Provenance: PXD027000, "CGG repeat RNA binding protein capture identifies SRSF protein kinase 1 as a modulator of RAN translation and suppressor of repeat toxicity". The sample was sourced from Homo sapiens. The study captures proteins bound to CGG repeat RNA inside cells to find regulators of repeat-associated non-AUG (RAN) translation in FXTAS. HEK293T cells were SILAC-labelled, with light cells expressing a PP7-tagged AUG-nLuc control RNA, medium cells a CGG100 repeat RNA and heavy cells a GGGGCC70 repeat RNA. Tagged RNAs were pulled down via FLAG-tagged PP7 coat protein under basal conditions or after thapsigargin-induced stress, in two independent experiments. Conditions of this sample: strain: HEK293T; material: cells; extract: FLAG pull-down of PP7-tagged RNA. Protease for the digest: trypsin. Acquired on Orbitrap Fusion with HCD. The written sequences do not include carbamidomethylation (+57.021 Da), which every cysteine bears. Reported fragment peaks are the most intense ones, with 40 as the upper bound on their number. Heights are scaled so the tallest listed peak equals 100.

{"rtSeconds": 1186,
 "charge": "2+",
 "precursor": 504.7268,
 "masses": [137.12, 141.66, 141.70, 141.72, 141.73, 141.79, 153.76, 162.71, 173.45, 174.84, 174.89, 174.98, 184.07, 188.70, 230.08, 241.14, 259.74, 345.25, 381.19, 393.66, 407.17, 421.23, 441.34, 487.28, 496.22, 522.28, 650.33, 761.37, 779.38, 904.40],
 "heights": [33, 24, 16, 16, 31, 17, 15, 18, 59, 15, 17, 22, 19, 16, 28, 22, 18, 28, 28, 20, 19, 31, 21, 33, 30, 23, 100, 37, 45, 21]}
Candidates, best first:
1) NDEGATHEK(+8.01) - 0.99
Formula: C33[13C]6H61N11[15N]2O18 | Theoretical neutral mass: 1007.4400 Da | Bond coverage: 4 of 8 | Neutral mass: 1007.439 Da
Assignments: 650.33 -> y6, 779.38 -> y7, 761.37 -> y7-H2O, 137.12 -> y1-H2O, 421.23 -> y3, 496.22 -> p-NH3++, 230.08 -> b2, 381.19 -> y7-H2O++, 522.28 -> y4